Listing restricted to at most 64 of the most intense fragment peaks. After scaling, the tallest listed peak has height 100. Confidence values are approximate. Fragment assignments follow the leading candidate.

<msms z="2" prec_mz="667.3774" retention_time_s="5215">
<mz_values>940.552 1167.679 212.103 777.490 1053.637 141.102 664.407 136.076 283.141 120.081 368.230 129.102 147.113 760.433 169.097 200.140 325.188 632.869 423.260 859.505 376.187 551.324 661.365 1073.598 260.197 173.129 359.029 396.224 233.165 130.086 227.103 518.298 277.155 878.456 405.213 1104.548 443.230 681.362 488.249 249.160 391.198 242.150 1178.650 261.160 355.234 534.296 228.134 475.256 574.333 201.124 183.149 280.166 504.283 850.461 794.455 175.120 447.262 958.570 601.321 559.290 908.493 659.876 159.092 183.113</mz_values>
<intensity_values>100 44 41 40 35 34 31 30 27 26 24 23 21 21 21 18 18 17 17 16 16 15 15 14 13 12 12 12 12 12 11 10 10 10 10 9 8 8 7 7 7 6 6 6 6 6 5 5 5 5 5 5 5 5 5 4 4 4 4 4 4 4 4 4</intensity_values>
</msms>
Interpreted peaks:
* 120.081 = imm. F
* 233.165 = a2
* 261.160 = b2
* 376.187 = b3
* 447.262 = a4
* 475.256 = b4
* 574.333 = b5
* 661.365 = y6
* 760.433 = b7
* 859.505 = y8
* 940.552 = y9-H2O
* 958.570 = y9
* 1073.598 = y10
Best candidate: FLDVVVSALSRQ
Estimated probability: 0.99
Other possibilities: n/a
Formula: C60H100N16O18; Theoretical neutral mass: 1332.7402 Da; Matched intensity: 26%; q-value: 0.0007; Protein: Ba1 globin, like (hbba1, A0A8C4DPK7); Residues: 162-173; Cleavage: one end was not made by the enzyme

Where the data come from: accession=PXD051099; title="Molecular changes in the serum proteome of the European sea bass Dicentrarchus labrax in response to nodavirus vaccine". Sample origin: Dicentrarchus labrax. Experimental condition: material: blood serum. Proteolysis: trypsin. Recorded on Orbitrap Exploris 480.